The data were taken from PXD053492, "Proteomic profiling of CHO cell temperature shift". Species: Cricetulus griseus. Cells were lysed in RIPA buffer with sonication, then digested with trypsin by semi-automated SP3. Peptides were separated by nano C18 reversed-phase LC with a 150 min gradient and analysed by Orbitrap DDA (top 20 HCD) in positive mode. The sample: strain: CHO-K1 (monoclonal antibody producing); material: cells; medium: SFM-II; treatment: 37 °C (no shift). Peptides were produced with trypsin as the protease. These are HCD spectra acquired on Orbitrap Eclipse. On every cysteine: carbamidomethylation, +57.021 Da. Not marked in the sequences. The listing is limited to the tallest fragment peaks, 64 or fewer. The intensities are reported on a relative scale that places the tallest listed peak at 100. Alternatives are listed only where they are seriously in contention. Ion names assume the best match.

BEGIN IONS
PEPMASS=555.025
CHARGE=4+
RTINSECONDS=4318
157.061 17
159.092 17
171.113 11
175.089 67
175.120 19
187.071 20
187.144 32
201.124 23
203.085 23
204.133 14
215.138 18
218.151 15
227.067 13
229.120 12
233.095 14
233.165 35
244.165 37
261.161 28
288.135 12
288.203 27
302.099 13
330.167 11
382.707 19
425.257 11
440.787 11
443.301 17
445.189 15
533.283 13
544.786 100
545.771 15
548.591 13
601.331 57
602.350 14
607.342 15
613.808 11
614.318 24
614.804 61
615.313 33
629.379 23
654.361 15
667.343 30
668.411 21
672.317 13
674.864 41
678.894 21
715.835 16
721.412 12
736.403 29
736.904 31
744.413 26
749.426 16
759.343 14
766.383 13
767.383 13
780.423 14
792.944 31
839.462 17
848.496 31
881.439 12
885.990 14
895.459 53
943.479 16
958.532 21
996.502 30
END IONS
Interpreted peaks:
175.09 → a2
244.17 → y2
736.90 → y13(2+) 13C
792.94 → y14(2+)
736.40 → y13(2+)
744.41 → y6
629.38 → y5
203.09 → b2
958.53 → y8
678.89 → y12(2+)
839.46 → y7-H2O
443.30 → y4
159.09 → immonium W
943.48 → y17(2+)
885.99 → y16(2+)
302.10 → internal EDG
330.17 → internal TLD
First choice: AMEDGEIDGNKVTLDWAKPK (very high, 99%)
Share of listed intensity explained: 28%; Bonds covered: 11 of 19; Measured neutral mass: 2216.071 Da; Peptide ends: one end was not made by the enzyme